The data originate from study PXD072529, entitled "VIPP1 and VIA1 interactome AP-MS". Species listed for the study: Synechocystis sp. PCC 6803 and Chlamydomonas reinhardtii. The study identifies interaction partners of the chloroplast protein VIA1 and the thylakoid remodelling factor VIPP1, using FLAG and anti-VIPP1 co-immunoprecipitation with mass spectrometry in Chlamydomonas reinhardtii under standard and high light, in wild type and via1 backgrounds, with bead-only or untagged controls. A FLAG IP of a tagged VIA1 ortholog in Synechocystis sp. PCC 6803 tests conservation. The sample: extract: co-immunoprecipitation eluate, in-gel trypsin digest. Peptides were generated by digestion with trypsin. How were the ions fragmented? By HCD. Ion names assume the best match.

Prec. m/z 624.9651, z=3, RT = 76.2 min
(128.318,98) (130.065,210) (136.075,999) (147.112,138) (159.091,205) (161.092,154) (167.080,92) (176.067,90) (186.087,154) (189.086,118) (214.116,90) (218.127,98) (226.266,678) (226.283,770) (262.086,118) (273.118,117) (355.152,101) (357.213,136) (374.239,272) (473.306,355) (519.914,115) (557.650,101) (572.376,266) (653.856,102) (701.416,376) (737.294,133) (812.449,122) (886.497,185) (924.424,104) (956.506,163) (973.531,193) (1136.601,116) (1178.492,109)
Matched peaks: {"y1 +K": 147.112, "y3 +NL": 374.239, "y4 +V": 473.306, "y5 +V": 572.376, "y6 +E": 701.416, "y8 +GQ": 886.497, "y9 +S": 973.531, "y10 +Y": 1136.601, "b2 +ST": 189.086, "b6": 737.294, "y3-NH3": 357.213, "y7-NH3": 812.449, "y9-NH3": 956.506, "a2": 161.092, "int(GQ)": 186.087, "int(VN)": 214.116, "int(NM[+15.9949])": 262.086, "int(SGQ)": 273.118, "imm Y": 136.075, "imm W": 159.091}
Candidate peptides: {"STNM[+15.9949]TWYSGQEVVNLK": "99%"}
Formula: C81H125N21O28S | Error: +0.6 ppm | Bonds covered: 9 of 15 | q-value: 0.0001